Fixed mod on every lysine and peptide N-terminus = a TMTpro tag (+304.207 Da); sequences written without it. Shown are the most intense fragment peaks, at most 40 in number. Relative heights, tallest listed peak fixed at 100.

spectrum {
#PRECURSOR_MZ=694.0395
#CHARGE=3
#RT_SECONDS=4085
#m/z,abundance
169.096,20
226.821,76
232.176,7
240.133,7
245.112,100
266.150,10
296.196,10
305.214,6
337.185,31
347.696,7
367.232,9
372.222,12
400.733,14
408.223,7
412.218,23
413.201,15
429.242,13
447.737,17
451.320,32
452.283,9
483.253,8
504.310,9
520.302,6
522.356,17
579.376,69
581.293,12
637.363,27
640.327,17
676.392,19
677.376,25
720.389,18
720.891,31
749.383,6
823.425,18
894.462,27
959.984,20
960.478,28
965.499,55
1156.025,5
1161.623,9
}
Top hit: FGQGEAAPVVAPAPAPAPE - 99%
Mods: only the fixed ones
Formula: C89[13C]7H147N21[15N]2O28
Calculated mass: 2079.0961 Da
Intensity explained: 41%
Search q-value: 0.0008
Specificity: one end was not made by the enzyme
Assignments:
m/z 240.13: internal AAP
m/z 245.11: y2+
m/z 266.15: internal PAP
m/z 296.20: internal PVV
m/z 305.21: intact tag
m/z 337.19: internal APAP
m/z 367.23: internal APVV
m/z 413.20: y4+
m/z 452.28: b1+
m/z 581.29: y6+
m/z 637.36: b3+
m/z 749.38: y8+
m/z 823.43: b5+
m/z 894.46: b6+
m/z 965.50: b7+
m/z 1161.62: b9+

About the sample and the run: For digestion, trypsin was used. The spectra were recorded on Orbitrap Fusion Lumos.